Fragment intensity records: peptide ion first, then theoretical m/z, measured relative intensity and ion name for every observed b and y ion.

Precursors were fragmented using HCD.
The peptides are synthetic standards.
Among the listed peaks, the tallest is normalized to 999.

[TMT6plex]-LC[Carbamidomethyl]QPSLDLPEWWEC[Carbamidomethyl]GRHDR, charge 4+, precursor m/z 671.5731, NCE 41
175.1190 759 y1
290.1459 70 y2
343.2543 509 b1
400.6826 70 y6^2
427.2048 150 y3
503.2849 749 b2
558.2436 90 y8^2
631.3435 999 b3
651.2833 310 y9^2
715.8046 160 y10^2
764.3309 509 y11^2
815.4283 130 b5
820.8730 350 y12^2
878.3865 110 y13^2
928.5123 50 b6
934.9285 30 y14^2
978.4445 30 y15^2
1043.5393 240 b7

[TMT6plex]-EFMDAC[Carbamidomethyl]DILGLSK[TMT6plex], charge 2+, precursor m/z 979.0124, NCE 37
359.2128 539 b1
376.2757 330 y1
463.3078 559 y2
506.2812 410 b2
576.3918 190 y3
633.4133 689 y4
637.3217 240 b3
746.4974 410 y5
752.3486 999 b4
823.3857 210 b5
859.5814 380 y6
974.6083 120 y7
983.4164 100 b6
1098.4434 949 b7
1134.6390 120 y8
1205.6761 290 y9
1211.5275 310 b8
1320.7031 110 y10
1324.6115 190 b9
1381.6329 160 b10
1451.7435 70 y11
1494.7170 80 b11
1581.7490 30 b12
1598.8120 60 y12

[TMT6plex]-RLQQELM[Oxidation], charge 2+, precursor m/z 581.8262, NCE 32
166.0532 390 y1
279.1373 180 y2
378.2399 90 b4^2
386.2713 80 b1
408.1799 10 y3
442.7612 999 b5^2
499.3032 849 b6^2
536.2385 10 y4
627.4139 60 b3
755.4725 40 b4
884.5151 140 b5
997.5992 100 b6

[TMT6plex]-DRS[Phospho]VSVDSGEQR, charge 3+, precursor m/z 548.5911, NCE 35
175.1190 450 y1
251.1528 290 b2^2
288.6404 20 y5^2
303.1775 999 y2
334.6519 639 b3^2
345.1971 150 b1
384.1862 20 b4^2
427.7022 100 b5^2
432.2201 30 y3
489.2416 160 y4
501.2982 40 b2
534.7499 529 b7^2
576.2736 869 y5
578.2659 80 b8^2
606.7766 50 b9^2
650.2881 60 y11^2
671.2979 230 b10^2
691.3005 519 y6
735.3272 50 b11^2
790.3690 250 y7
877.4010 300 y8
976.4694 150 y9

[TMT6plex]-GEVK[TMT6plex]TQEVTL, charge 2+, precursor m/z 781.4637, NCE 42
132.1019 40 y1
233.1496 140 y2
287.1917 140 b1
416.2343 569 b2
487.3078 360 b5^2
515.3027 290 b3
551.3370 589 b6^2
615.8583 999 b7^2
665.3926 150 b8^2
715.9164 40 b9^2
1047.6248 70 y7
1101.6669 30 b6
1146.6931 40 y8
1230.7095 30 b7
1275.7357 10 y9

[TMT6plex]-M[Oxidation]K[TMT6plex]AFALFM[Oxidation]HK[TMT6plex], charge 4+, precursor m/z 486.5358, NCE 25
257.1710 669 y2^2
330.6887 360 y3^2
331.1914 100 y6^3
367.7354 20 b2^2
376.2757 699 y1
403.2539 30 b3^2
404.2229 170 y4^2
460.7649 20 y5^2
476.7881 70 b4^2
496.2834 10 y6^2
512.3067 430 b5^2
513.3347 939 y2
522.9792 50 y9^3
523.2892 150 b9^3
568.8488 999 b6^2
605.3362 20 y8^2
642.3829 799 b7^2
660.3701 90 y3
715.9006 290 b8^2
807.4385 20 y4

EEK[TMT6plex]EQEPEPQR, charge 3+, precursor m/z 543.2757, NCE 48
175.1190 470 y1
200.6188 30 y3^2
259.0925 40 b2
303.1775 50 y2
313.6665 10 y5^2
400.2303 999 y3
529.2729 80 y4
616.3503 160 b3
626.3256 809 y5
745.3929 90 b4
755.3682 70 y6
873.4515 40 b5
883.4268 20 y7

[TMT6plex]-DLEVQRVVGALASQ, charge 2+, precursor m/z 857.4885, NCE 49
147.0764 300 y1
234.1084 200 y2
305.1456 10 y3
345.1971 789 b1
458.2812 270 b2
587.3238 999 b3
613.3588 50 b9^2
648.8773 20 b10^2
685.3936 30 y13^2
686.3922 360 b4
814.4508 140 b5
900.5261 10 y9
970.5519 10 b6
1127.6531 20 y11
1225.7102 20 b9
1369.7798 20 y13

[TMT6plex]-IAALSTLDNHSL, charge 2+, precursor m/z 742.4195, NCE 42
110.0706 999 immonium H
132.1019 20 y1
219.1339 20 y2
343.2543 320 b1
356.1928 70 y3
414.2914 340 b2
470.2358 30 y4
485.3285 569 b3
585.2627 10 y5
598.4125 380 b4
676.8722 10 b11^2
685.4446 250 b5
786.4922 130 b6
899.5764 40 b7
1014.6033 190 b8
1128.6462 80 b9

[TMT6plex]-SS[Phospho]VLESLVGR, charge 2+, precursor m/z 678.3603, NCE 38
175.1190 809 y1
232.1404 370 y2
317.2022 689 b1
331.2088 220 y3
387.2294 110 y7^2
444.2929 160 y4
484.2006 230 b2
531.3250 999 y5
583.2690 120 b3
660.3675 430 y6
696.3531 210 b4
773.4516 470 y7
825.3957 170 b5
872.5200 599 y8
912.4277 80 b6
1025.5117 50 b7
1124.5802 40 b8

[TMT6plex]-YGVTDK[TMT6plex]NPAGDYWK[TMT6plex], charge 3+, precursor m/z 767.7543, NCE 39
376.2757 999 y1
393.2336 390 b1
450.2550 320 b2
533.2820 50 y7^2
549.3234 320 b3
561.8316 250 b6^2
562.3550 470 y2
618.8531 759 b7^2
650.3711 110 b4
667.3795 170 b8^2
702.8980 170 b9^2
725.4184 909 y3
731.4088 80 b10^2
765.3980 749 b5
768.9324 480 y9^2
788.9222 639 b11^2
826.4459 40 y10^2
840.4453 140 y4
870.4539 90 b12^2
876.9697 80 y11^2
897.4668 320 y5
955.0146 90 y13^2
968.5039 120 y6
1065.5566 450 y7
1179.5996 90 y8
1236.6989 40 b7